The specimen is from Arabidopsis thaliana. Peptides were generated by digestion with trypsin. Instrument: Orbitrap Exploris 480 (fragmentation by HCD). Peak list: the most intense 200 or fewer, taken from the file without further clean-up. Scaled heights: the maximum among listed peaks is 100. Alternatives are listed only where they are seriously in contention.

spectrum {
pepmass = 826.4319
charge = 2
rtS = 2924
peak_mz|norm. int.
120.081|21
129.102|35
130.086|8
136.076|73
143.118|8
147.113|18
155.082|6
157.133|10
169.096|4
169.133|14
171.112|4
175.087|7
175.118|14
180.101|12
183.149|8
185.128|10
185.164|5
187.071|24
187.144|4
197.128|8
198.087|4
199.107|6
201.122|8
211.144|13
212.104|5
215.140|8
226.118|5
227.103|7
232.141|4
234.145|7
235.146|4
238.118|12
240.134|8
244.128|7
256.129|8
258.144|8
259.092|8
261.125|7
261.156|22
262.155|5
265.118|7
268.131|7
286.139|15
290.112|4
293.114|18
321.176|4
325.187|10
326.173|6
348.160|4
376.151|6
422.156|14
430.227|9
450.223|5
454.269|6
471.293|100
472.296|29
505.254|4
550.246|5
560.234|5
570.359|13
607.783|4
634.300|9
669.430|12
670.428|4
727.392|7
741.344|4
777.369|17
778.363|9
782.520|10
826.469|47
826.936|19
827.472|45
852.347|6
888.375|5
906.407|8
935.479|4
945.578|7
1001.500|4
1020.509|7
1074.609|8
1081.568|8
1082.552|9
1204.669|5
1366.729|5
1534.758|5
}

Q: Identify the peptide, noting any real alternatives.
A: {"EGVYEEYIVVPINK": "high"}

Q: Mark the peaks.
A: 471.293: y4, 136.076: imm. Y, 129.102: y1-H2O, 472.296: y4 13C, 187.071: b2, 261.156: y2, 147.113: y1, 293.114: internal-YE, 286.139: b3, 169.133: internal-VP-CO, 422.156: internal-YEE, 570.359: y5, 211.144: internal-PI, 669.430: y6, 782.520: y7, 325.187: internal-PIN, 258.144: a3, 183.149: internal-PI-CO, 197.128: internal-VP, 130.086: y1-NH3, 259.092: internal-EE, 945.578: y8, 244.128: y2-NH3, 268.131: b3-H2O, 265.118: internal-YE-CO, 852.347: b7-H2O, 454.269: y4-NH3, 560.234: b5-H2O, 1366.729: y11, 670.428: y6 13C

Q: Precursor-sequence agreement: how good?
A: -0.8 ppm, based on a calculated m/z of 826.4325.

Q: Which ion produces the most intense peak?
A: m/z: 471.293 | Ion: y4 | Description: the last 4 residues (PINK), charge 1+

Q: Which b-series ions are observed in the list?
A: b2 and b3.